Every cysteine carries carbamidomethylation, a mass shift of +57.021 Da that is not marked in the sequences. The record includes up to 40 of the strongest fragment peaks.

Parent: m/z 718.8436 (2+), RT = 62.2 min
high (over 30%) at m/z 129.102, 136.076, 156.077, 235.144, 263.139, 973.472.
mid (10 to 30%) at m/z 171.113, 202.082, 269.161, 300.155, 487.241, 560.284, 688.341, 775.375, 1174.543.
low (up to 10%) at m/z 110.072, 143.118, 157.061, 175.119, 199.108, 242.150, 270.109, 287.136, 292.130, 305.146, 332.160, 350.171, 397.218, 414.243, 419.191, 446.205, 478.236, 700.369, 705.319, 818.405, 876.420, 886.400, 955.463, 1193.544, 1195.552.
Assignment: YVSNPTSGAYQLH [99%]
Molecular formula: C64H93N17O21; Mass error: -0.4 ppm; Protein: Uncharacterized protein (NEMVEDRAFT_v1g241557, A7RYG4); Species: Nematostella vectensis; Peptide ends: one end was not made by the enzyme; Order taken from the database: Y1-V2, G8-A9
Fragment annotation:
110.072	imm. H
136.076	imm. Y
156.077	y1+
171.113	int(PT-CO)
199.108	int(PT)
202.082	int(SN)
235.144	a2+
242.150	int(QL)
263.139	b2+
269.161	y2+
292.130	int(YQ)
332.160	b3-H2O+
350.171	b3+
397.218	y3+
446.205	b4-H2O+
478.236	y9-H2O++
487.241	y9++
560.284	y4+
688.341	y6+
775.375	y7+
876.420	y8+
955.463	y9-H2O+
973.472	y9+
1174.543	y11+

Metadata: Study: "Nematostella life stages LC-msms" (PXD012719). The sample is from Nematostella vectensis. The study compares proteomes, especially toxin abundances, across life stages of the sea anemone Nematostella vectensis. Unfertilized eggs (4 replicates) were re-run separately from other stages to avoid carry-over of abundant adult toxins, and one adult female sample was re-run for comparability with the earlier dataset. Protease for the digest: trypsin. Peptides were fragmented with HCD and the spectra were recorded on Q Exactive.